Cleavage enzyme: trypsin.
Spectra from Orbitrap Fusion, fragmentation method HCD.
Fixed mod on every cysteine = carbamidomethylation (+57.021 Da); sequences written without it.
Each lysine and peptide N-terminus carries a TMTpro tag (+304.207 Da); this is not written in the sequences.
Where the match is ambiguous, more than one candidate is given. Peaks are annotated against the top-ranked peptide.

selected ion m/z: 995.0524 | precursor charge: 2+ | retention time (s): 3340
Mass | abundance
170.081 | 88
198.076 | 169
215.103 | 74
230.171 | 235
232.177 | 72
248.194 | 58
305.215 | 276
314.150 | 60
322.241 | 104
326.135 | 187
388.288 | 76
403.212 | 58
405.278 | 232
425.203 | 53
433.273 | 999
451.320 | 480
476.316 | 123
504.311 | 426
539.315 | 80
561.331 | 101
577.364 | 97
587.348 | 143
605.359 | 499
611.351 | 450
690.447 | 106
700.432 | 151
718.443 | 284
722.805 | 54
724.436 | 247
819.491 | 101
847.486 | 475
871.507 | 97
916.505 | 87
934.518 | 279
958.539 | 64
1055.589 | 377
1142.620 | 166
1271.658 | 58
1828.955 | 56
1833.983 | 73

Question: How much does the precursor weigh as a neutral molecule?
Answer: The m/z less the proton mass (1.00728), all multiplied by 2, is 1988.090 Da.

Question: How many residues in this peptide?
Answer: 12 amino acid residues.

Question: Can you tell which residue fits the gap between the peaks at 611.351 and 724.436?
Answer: Delta = 113.085; match: leucine or isoleucine (L/I) (residue mass 113.084).

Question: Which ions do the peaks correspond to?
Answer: {"451.320": "y1+ +K", "611.351": "y2+ +C", "724.436": "y3+ +L", "871.507": "y4+ +F", "958.539": "y5+ +S", "1055.589": "y6+ +P", "1142.620": "y7+ +S", "1271.658": "y8+ +E", "433.273": "b1+ +Q", "504.311": "b2+ +A", "605.359": "b3+ +T", "718.443": "b4+ +L", "847.486": "b5+ +E", "934.518": "b6+ +S", "587.348": "b3-H2O+", "700.432": "b4-H2O+", "916.505": "b6-H2O+", "405.278": "a1+", "476.316": "a2+", "577.364": "a3+", "690.447": "a4+", "819.491": "a5+", "305.215": "whole tag"}

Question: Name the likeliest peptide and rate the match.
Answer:
#1 QATLESPSFLCK [99%]